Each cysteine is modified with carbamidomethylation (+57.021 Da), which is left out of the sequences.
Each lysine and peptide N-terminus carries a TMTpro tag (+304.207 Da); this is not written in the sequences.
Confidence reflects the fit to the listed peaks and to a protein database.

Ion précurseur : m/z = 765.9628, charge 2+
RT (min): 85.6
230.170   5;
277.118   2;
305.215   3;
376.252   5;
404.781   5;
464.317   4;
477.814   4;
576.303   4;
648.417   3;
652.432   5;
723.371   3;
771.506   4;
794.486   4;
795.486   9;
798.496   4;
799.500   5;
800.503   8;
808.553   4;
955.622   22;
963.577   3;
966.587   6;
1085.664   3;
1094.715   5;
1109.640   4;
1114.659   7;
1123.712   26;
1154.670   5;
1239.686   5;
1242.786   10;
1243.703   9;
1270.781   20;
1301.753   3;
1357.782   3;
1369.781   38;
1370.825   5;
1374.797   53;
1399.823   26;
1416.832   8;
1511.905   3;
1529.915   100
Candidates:
  AKFPAFEL (0.99)
Formula: C62[13C]14H117N11[15N]4O17 | Calculated monoisotopic mass: 1529.9103 Da | Precursor error: +0.5 ppm | Matched intensity: 28% | Cleavages seen: 6 of 7 | Measured neutral mass: 1529.911 Da | Stretches of unproven order: P4-A5
Explained peaks:
305.215 → intact tag
376.252 → b1
576.303 → y5
723.371 → y6
808.553 → b2
955.622 → b3
1123.712 → b5
1242.786 → a6
1270.781 → b6
1399.823 → b7

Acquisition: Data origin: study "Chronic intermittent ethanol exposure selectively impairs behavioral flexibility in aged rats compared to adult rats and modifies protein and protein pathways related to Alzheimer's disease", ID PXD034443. Material from Rattus norvegicus was analysed. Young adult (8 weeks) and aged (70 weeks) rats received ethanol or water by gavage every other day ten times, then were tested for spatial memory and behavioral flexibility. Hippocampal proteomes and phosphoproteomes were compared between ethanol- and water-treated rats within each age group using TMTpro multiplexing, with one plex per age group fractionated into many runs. The sample: material: hippocampus; time: young adult (8 weeks old at start); tmt mix: ethanol gavage and water gavage rats; fraction: 15. Cleavage enzyme: trypsin. Data acquired on Q Exactive HF.